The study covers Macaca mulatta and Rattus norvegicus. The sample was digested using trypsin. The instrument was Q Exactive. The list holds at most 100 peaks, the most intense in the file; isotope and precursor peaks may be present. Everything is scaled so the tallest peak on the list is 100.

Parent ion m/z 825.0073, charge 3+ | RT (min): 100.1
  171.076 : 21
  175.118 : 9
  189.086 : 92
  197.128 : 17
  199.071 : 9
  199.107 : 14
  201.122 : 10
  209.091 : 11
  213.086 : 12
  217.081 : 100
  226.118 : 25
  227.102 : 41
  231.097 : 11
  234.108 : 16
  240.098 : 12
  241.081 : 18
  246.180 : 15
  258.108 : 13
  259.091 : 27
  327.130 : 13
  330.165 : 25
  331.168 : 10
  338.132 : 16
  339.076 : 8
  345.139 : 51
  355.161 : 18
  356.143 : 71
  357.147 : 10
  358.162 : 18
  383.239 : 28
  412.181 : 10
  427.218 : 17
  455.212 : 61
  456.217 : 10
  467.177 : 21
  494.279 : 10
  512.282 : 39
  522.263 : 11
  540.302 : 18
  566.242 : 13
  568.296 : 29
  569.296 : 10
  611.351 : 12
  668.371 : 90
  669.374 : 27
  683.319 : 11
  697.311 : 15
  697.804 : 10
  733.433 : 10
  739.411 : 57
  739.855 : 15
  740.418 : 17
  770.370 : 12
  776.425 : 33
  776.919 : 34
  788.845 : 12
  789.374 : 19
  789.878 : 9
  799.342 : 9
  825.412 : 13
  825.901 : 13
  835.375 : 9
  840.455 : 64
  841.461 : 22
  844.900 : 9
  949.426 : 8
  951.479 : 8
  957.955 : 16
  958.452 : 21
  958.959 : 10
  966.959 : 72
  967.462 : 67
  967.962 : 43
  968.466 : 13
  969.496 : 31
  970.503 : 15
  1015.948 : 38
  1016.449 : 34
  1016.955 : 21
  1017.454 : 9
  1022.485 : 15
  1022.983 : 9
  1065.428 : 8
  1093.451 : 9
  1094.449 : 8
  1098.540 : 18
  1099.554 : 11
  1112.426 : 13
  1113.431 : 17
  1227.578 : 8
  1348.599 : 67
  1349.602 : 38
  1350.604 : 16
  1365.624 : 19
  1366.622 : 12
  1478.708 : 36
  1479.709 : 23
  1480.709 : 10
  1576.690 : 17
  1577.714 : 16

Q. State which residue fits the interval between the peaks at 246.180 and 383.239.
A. Taking the difference yields 137.059, in agreement with histidine (H), residue mass 137.059.

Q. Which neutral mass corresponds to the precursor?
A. Subtract 1.00728 from the m/z and multiply the result by 3: 2472.000 Da.

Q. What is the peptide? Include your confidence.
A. {"SEQPEEVLS[+79.9663]S[+79.9663]EEETAGVEHVK": "almost certain"}

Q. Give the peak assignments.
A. 246.18 [y2 +VK], 383.24 [y3 +H], 512.28 [y4 +E], 611.35 [y5 +V], 668.37 [y6 +G], 739.41 [y7 +A], 840.46 [y8 +T], 969.50 [y9 +E], 1098.54 [y10 +E], 1227.58 [y11 +E], 217.08 [b2 +SE], 345.14 [b3 +Q], 799.34 [b7], 951.48 [y9-H2O], 1576.69 [y14-H3PO4], 788.85 [y14-H3PO4(2+)], 1015.95 [y18-H3PO4(2+)], 199.07 [b2-H2O], 327.13 [b3-H2O], 1065.43 [b19-H3PO4(2+)], 189.09 [a2], 338.13 [internal-PEE-H2O], 355.16 [internal-EQP], 356.14 [internal-PEE], 358.16 [internal-EEV], 455.21 [internal-PEEV], 568.30 [internal-PEEVL], 357.15 [internal-PEE+i], 456.22 [internal-PEEV+i], 569.30 [internal-PEEVL+i], 669.37 [y6+i], 740.42 [y7+i], 841.46 [y8+i], 970.50 [y9+i], 1016.45 [y18-H3PO4(2+)+i], 1016.96 [y18-H3PO4(2+)+2i], 1017.45 [y18-H3PO4(2+)+3i]